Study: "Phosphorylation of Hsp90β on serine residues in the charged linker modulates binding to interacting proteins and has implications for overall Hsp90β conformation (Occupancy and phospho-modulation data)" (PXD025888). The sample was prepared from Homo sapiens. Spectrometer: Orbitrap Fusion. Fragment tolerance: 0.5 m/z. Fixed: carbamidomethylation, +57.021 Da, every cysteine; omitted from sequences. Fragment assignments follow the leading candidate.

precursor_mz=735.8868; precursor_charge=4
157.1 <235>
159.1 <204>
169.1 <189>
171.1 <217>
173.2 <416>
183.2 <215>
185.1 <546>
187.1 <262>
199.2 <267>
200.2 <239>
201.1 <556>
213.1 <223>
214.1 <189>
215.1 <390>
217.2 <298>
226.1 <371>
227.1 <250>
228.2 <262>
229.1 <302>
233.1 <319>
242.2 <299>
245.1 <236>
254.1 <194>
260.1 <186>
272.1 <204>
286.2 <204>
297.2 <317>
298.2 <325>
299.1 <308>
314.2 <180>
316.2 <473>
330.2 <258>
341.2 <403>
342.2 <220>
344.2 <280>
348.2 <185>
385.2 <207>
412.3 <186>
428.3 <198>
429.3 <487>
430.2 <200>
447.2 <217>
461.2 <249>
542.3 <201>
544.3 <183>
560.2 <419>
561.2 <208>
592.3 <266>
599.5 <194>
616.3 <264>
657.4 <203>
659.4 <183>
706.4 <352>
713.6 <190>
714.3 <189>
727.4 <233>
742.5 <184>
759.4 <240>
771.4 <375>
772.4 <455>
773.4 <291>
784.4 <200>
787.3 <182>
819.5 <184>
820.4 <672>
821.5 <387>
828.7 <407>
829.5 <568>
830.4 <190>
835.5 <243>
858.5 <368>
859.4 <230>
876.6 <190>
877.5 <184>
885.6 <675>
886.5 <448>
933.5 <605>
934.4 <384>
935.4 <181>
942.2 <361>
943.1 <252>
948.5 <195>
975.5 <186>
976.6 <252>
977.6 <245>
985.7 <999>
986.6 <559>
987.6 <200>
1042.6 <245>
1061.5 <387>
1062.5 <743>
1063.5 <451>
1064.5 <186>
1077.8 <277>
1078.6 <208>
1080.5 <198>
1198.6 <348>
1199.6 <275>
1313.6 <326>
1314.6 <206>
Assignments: 185.1 (y1), 429.3 (y3), 592.3 (y4), 706.4 (y5), 820.4 (y6), 933.5 (y7), 1062.5 (y8), 1198.6 (y9), 771.4 (y12^2), 828.7 (y13^2), 885.6 (y14^2), 942.2 (y15^2), 985.7 (y16^2), 1077.8 (y18^2), 215.1 (b2), 447.2 (b4), 560.2 (b5), 659.4 (b6), 787.3 (b7), 858.5 (b8), 1061.5 (b19^2), 412.3 (y3-NH3), 187.1 (a2), 759.4 (a7), 298.2 (y2-H2O or b3-H2O), 316.2 (y2 or b3), 657.4 (y10^2 or y16^3), 561.2 (b5 M+1), 821.5 (y6 M+1), 859.4 (b8 M+1), 934.4 (y7 M+1), 1063.5 (y8 M+1), 1199.6 (y9 M+1)
Putative peptide: VDTMIVQAISLLDDLDK[Label:13C(6)15N(2)]ELNNYIMR[Label:13C(6)15N(4)] 0.99
Modifications: a heavy SILAC label on K17 and a heavy SILAC label on R25
Calculated mass: 2939.5103 Da
Error: +2.6 ppm
Share of listed intensity explained: 43%
Cleavages seen: 19 of 24